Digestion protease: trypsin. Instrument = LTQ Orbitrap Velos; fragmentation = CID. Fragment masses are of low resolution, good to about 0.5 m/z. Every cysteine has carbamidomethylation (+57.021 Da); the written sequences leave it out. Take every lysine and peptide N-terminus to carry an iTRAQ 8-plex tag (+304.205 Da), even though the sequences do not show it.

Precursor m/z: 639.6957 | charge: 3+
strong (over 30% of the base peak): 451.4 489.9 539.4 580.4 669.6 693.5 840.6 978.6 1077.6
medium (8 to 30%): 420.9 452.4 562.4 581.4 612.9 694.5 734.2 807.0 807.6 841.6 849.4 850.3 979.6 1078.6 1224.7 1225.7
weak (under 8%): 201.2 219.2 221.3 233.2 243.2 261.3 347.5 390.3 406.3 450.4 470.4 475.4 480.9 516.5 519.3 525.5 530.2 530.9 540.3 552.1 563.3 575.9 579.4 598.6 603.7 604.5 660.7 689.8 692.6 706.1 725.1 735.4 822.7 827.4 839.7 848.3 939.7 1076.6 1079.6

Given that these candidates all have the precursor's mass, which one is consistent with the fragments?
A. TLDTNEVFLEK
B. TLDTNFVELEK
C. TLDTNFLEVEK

TLDTNEVFLEK, candidate A.

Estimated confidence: firm
Identified fragments:
y2	580.4
y1	451.4
b7	1077.6
b7²⁺	539.4
y3	693.5
y4	840.6
b6	978.6
b6²⁺	489.9
b9²⁺	669.6
b8²⁺	612.9
b7 isotope	1078.6
b8	1224.7
y2 isotope	581.4
y2-H2O	562.4
y4 isotope	841.6
b6 isotope	979.6
b8 isotope	1225.7
b10²⁺	734.2
y4²⁺	420.9
y1 isotope	452.4
y3 isotope	694.5
b2	519.3
y3²⁺	347.5
b6-H2O²⁺	480.9
b1	406.3
y2-H2O isotope	563.3
y5	939.7
b10-H2O²⁺	725.1
y5²⁺	470.4